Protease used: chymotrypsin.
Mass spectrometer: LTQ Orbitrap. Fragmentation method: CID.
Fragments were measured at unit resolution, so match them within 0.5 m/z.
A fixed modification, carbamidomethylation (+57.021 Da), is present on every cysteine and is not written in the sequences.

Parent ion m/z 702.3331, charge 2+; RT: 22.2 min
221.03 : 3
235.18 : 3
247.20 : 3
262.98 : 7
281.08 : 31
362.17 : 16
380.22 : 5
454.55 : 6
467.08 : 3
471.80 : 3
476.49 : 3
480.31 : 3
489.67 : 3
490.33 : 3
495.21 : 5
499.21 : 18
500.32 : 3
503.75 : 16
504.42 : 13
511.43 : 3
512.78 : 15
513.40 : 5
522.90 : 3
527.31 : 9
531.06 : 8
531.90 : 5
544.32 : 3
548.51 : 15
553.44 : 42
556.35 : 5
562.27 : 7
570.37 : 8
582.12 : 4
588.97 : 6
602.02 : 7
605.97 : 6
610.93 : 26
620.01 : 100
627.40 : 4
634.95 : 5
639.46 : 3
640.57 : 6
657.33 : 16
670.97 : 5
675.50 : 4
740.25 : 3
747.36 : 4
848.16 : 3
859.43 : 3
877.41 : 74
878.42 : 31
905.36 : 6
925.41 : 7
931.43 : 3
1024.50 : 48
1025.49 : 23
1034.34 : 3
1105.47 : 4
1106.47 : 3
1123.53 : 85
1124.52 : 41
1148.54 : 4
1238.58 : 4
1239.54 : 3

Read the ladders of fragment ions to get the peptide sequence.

Precursor at m/z 702.3331 and 2+, hence neutral mass 1402.652 Da.

y ions, from the C-terminus, starting at water plus a proton (19.018):
y2 281.08: +262.06 = tentatively D + F, or D + M(+15.99), or M + M, or V + Y, order unknown
y3 380.22: +99.14 = V
y4 527.31: +147.09 = F
y6 747.36: +220.05 = tentatively G + Y, order unknown
y8 905.36: +158.00 = tentatively A + S, or G + T, order unknown
y9 1034.34: +128.98 = E
y ion 1148.54: +114.20 = a gap consistent with N, or G + G
Going from the last y ion to the whole peptide (MH+): 255.12 = tentatively R + V, order unknown

The b series goes from the N-terminus, and its starting value is a proton (1.007):
b ion 499.21: +498.20 = a gap (residues unknown)
b ion 556.35: +57.14 = G
b ion 657.33: +100.98 = T
b ion 877.41: +220.08 = tentatively G + Y, order unknown
b ion 1024.50: +147.09 = F
b ion 1123.53: +99.03 = V
b ion 1238.58: +115.05 = D
From the final b ion to the full peptide (MH+, water subtracted): 147.07 = F

Together the steps give <255.12><114.20>EGT<220.08>FVDF, with each open stretch written as its mass.

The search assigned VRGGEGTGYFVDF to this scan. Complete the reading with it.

VR accounts for the 255.12 gap (calc. 255.170).
GG accounts for the 114.20 gap (calc. 114.043).
GY accounts for the 220.08 gap (calc. 220.085).
The peptide's calculated mass is 1402.652 Da.

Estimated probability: 0.99
Annotated peaks: 620.01 (b12 2+), 1123.53 (b11), 877.41 (b9), 1024.50 (b10), 553.44 (b11-H2O 2+), 1124.52 (b11 M+1), 878.42 (b9 M+1), 281.08 (y2), 610.93 (b12-H2O 2+), 1025.49 (b10 M+1), 499.21 (b5), 362.17 (y3-H2O), 657.33 (b7), 503.75 (b10-H2O 2+), 512.78 (b10 2+), 527.31 (y4), 905.36 (y8), 556.35 (b6), 380.22 (y3), 1105.47 (b11-H2O), 1148.54 (y11), 747.36 (y6), 1238.58 (b12), 1239.54 (b12 M+1), 859.43 (b9-H2O), 500.32 (b5 M+1), 639.46 (b7-H2O), 1034.34 (y9)